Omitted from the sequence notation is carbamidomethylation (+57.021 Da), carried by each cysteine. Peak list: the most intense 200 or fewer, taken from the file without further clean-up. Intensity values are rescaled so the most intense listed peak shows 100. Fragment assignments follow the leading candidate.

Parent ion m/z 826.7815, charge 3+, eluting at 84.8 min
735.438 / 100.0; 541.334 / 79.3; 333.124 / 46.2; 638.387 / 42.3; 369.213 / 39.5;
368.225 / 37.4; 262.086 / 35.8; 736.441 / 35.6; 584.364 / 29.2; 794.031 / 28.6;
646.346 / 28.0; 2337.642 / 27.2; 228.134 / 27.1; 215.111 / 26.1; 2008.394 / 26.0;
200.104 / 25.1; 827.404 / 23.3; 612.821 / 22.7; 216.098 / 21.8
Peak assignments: 541.334 [y4], 638.387 [y5 +P], 735.438 [y6 +P], 368.225 [y6^2+], 228.134 [b2 +IN], 200.104 [internal-AQ], 216.098 [internal-SQ], 736.441 [y6 isotope]
Putative peptide: INSQLVAQQVAQQYATPPPPKK[Lactyl] (35%); alternatively something else (65%)

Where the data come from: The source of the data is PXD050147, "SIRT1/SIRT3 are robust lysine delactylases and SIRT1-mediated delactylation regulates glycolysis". The sample originates from Homo sapiens. Sample conditions: strain: HepG2; material: cells; health: hepatoblastoma; genotype: SIRT1 knockout; extract: lysine lactylation peptide enrichment (pan anti-Kla). Digest: trypsin. Fragment spectra were generated by HCD and measured on Q Exactive HF.